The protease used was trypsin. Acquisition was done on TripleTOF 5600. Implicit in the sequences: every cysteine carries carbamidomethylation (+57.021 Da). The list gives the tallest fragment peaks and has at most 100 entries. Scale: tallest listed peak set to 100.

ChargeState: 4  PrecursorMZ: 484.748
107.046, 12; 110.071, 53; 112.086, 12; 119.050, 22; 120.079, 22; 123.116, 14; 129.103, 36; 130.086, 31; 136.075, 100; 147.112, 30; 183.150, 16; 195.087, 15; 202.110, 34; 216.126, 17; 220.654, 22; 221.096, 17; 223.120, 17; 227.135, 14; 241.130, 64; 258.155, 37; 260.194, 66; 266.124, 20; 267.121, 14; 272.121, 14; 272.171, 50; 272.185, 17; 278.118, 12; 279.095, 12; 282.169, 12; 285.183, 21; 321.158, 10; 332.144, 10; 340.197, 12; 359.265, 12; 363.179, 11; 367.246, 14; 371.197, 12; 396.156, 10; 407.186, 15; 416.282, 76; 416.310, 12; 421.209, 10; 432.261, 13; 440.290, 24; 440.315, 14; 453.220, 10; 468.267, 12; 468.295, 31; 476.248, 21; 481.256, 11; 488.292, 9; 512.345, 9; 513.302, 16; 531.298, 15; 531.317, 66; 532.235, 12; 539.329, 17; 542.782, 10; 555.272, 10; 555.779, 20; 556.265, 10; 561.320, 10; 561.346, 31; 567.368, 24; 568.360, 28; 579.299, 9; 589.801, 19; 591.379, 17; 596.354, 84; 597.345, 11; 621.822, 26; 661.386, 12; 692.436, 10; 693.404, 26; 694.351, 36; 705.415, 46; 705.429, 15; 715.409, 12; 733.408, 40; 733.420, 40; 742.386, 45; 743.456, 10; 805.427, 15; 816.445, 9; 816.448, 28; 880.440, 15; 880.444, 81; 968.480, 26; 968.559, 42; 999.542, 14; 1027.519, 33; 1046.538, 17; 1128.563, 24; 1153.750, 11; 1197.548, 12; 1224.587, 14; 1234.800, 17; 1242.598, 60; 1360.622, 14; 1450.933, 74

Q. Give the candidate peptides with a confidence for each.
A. {"TRPIAGHM(ox)FTNYDGVLK": 0.99}

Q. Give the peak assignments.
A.
y1 147.112
y2 260.194
y3 359.265
y4 416.282
y5 531.317
b2 258.155
b4 468.295
b5 539.329
b6 596.354
b7 733.408
b8 880.444
b9 1027.519
b10 1128.563
b11 1242.598
b11(2+) 621.822
y1-18 129.103
y1-17 130.086
y5-18 513.302
b2-17 241.130
b7-18 715.409
b8-64 816.445
b10-18(2+) 555.779
b10-17(2+) 556.265
b11-18 1224.587
a4 440.290
a6 568.360
a7 705.415
p(2+) 968.480
internal-GH 195.087
internal-AGH 266.124
internal-DGV 272.121
internal-NY 278.118
internal-YD 279.095
internal-RPI 367.246
internal-M(ox)FT 396.156
H immonium 110.071
R-17 immonium 112.086
F immonium 120.079
Y immonium 136.075